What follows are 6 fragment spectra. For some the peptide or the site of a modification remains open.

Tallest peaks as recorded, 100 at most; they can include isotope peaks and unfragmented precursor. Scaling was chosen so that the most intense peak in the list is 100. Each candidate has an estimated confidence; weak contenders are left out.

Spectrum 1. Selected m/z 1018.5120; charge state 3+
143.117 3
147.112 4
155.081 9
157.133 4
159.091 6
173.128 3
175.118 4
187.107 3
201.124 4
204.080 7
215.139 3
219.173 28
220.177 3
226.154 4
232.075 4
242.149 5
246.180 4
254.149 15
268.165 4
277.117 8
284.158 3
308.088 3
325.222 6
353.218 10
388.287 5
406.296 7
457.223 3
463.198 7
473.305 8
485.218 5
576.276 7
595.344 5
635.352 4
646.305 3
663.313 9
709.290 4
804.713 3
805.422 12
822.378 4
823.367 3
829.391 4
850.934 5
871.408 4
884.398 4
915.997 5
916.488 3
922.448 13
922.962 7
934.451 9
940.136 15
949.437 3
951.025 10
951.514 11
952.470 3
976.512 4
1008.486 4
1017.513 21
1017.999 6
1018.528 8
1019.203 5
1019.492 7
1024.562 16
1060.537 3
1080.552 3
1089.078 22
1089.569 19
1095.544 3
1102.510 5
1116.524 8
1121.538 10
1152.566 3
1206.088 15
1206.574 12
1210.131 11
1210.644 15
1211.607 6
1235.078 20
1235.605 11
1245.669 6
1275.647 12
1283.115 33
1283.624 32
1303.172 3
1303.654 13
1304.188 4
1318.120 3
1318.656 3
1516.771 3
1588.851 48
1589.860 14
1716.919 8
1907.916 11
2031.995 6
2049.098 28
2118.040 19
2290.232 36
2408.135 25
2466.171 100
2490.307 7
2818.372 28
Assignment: VTTM[Oxidation]DAELEFAIQPNTTGK[Methyl]QLFDQVVK
Confidence: low, 60%
Other possibilities: VTTM[Oxidation]DAELEFAIQPNTTGKQLFD[Methyl]QVVK, very low, 15%
Localization is not certain.
Fragment assignments for the first candidate:
147.112	y1
246.180	y2
173.128	y3^2
473.305	y4
1588.851	y14
1716.919	y15
951.025	y17^2
1024.562	y18^2
1089.078	y19^2
2290.232	y20
1210.131	y21^2
2490.307	y22
1245.669	y22^2
1303.172	y23^2
201.124	b2
284.158	b3-18
1589.860	y14 13C

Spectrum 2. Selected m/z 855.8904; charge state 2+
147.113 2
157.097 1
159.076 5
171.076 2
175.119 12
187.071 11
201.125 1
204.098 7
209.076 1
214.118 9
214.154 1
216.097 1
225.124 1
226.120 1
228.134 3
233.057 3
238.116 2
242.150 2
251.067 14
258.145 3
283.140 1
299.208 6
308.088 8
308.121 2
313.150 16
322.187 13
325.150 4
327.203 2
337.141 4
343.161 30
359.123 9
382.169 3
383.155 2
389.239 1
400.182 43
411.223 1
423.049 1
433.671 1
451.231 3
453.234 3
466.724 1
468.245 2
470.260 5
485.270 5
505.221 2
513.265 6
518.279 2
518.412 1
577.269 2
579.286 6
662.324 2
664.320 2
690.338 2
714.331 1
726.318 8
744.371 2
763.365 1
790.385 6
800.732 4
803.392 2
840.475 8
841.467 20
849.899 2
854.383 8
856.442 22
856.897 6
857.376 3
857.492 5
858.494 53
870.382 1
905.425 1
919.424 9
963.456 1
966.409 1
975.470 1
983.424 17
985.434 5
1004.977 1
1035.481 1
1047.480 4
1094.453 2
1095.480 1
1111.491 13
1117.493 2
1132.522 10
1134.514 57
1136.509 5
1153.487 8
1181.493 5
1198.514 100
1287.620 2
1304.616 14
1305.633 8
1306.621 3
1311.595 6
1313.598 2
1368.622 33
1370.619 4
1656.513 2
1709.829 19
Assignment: DAK[Formyl]GISQEQM[Oxidation]QEFR
Confidence: high, 90%
PTMs: formylation on K3 and oxidation on M10 | Elemental formula: C70H111N21O27S | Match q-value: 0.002 | Residues whose order the peaks leave open: D1-A2, E8-Q9
Fragment assignments:
175.119	y1
322.187	y2
451.231	y3
579.286	y4
726.318	y5
983.424	y7
1111.491	y8
1198.514	y9
1311.595	y10
1368.622	y11
187.071	b2
343.161	b3
400.182	b4
513.265	b5
662.324	y5-64
790.385	y6-64
919.424	y7-64
1047.480	y8-64
1094.453	y8-17
1134.514	y9-64
1181.493	y9-17
1304.616	y11-64
325.150	b3-18
382.169	b4-18
383.155	b4-17
159.076	a2
485.270	a5
201.125	int(IS)
214.118	int(K[Formyl]G)
216.097	int(SQ)
228.134	int(AK[Formyl])
258.145	int(GIS)
327.203	int(K[Formyl]GI)

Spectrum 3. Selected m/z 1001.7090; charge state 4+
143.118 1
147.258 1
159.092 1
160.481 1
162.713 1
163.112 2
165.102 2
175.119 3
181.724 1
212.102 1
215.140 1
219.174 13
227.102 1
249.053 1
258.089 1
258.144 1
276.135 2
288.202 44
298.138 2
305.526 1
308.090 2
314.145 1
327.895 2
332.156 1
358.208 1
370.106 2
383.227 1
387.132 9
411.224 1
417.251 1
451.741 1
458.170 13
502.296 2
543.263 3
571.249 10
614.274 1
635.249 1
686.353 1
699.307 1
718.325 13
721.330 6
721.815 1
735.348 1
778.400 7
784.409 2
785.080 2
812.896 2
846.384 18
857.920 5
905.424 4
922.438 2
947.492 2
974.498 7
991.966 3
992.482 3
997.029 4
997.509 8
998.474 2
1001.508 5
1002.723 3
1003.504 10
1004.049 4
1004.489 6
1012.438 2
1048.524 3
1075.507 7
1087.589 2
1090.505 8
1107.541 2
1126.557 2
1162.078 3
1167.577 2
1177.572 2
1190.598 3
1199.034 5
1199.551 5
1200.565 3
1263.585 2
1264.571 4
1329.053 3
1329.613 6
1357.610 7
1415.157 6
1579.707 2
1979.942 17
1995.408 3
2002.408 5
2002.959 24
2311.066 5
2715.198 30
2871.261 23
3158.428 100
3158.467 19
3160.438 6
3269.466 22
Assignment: C[Carbamidomethyl]PEALFQPSFLGMESC[Carbamidomethyl]GIHETTFNSIMK[Methyl]C[Carbamidomethyl]DVDIR
Confidence: very low, 25%
Other possibilities: C[Carbamidomethyl]PEALFQPSFLGMESC[Carbamidomethyl]GIHE[Methyl]TTFNSIMKC[Carbamidomethyl]DVDIR, very low, 5%; C[Carbamidomethyl]PEALFQPSFLGMESC[Carbamidomethyl]GIHETTFNSIMKC[Carbamidomethyl]D[Methyl]VDIR, very low, 5%
Localization is not certain.
Fragment assignments for the first candidate:
175.119	y1
288.202	y2
502.296	y4
1979.942	y16
1075.507	y18^2
1199.034	y20^2
1263.585	y21^2
1357.610	y23^2
905.424	y23^3
3158.428	y27
1579.707	y27^2
258.089	b2
387.132	b3
458.170	b4
571.249	b5
718.325	b6
846.384	b7
3269.466	y28-17
1012.438	b9-18
1329.613	b12-18
2002.408	precursor^2
227.102	int(PE)
276.135	int(FQ)
298.138	int(PEA)
411.224	int(PEAL)
686.353	int(PEALFQ)

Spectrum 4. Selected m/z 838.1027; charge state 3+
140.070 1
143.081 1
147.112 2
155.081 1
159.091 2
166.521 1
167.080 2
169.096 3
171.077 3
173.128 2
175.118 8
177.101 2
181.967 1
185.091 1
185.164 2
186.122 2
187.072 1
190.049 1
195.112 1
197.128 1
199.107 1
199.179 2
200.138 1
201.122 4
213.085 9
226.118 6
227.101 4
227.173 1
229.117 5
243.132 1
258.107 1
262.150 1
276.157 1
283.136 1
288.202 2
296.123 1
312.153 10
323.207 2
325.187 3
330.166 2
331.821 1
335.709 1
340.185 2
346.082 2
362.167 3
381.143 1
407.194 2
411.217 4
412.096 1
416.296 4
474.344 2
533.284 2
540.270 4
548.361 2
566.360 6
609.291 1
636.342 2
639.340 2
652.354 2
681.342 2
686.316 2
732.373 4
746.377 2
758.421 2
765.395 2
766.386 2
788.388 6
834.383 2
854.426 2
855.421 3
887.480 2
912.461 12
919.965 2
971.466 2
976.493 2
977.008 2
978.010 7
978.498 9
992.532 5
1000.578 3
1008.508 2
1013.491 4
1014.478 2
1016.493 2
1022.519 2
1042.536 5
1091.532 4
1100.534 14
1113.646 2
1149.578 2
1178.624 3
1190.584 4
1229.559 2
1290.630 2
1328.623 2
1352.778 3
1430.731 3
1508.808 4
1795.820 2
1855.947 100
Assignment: ETVVEVPQVTWEDIGGLEDVK[Methyl]R
Confidence: very low, 35%
Fragment assignments:
175.118	y1
416.296	y3
887.480	y8
1000.578	y9
1430.731	y12
766.386	y13^2
1855.947	y16
978.010	y17^2
1042.536	y18^2
330.166	b3
200.138	y3-17^2
919.965	y16-17^2
213.085	b2-18
312.153	b3-18
411.217	b4-18
540.270	b5-18
639.340	b6-18
173.128	int(TV-28)
197.128	int(VP)
201.122	int(TV)
226.118	int(PQ)
229.117	int(VE)
243.132	int(LE)
325.187	int(VPQ)
159.091	immonium W

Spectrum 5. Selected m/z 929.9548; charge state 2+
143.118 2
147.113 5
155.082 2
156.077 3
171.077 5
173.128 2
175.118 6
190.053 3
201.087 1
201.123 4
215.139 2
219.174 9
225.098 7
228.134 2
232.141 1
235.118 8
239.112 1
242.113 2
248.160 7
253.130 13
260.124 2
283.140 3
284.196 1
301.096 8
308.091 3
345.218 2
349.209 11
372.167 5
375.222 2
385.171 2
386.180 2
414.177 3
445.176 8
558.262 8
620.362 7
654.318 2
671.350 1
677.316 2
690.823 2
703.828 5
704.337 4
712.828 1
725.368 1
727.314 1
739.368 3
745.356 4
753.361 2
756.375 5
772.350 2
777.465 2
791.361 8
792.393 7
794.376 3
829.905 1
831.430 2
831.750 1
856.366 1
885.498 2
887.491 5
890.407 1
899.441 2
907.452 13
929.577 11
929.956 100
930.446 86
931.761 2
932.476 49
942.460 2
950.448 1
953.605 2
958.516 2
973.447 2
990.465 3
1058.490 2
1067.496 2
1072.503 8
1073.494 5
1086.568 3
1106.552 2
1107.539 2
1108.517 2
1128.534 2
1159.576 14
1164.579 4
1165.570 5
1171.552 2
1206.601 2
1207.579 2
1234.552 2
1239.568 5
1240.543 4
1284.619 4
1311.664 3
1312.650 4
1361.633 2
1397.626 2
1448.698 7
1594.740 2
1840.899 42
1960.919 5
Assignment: none found

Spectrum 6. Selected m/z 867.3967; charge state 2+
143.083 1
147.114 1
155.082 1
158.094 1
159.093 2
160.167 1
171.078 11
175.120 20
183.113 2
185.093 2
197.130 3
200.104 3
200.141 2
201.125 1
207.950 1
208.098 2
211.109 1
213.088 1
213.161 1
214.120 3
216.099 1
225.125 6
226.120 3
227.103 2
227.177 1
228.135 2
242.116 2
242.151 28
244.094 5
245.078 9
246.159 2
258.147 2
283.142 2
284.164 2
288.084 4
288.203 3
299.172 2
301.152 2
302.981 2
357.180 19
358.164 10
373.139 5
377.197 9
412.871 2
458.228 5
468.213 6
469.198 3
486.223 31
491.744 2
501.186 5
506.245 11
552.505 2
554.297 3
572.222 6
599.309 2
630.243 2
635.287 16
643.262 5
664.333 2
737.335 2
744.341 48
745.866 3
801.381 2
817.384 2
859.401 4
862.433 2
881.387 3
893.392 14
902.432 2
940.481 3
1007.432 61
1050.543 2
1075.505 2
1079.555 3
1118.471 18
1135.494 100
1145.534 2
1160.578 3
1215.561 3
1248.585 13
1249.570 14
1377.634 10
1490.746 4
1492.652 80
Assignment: none found

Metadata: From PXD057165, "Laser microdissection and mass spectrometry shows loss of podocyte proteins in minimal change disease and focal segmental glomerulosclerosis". Species: Homo sapiens. FFPE kidney sections on PEN slides, deparaffinized; glomeruli laser-microdissected; proteins extracted by heating at 98°C in Tris/zwittergent, reduced with TCEP, alkylated with iodoacetamide, digested with trypsin/LysC; label-free LC-MS/MS on Q Exactive. Digestion was done with trypsin. Spectrometer: Q Exactive.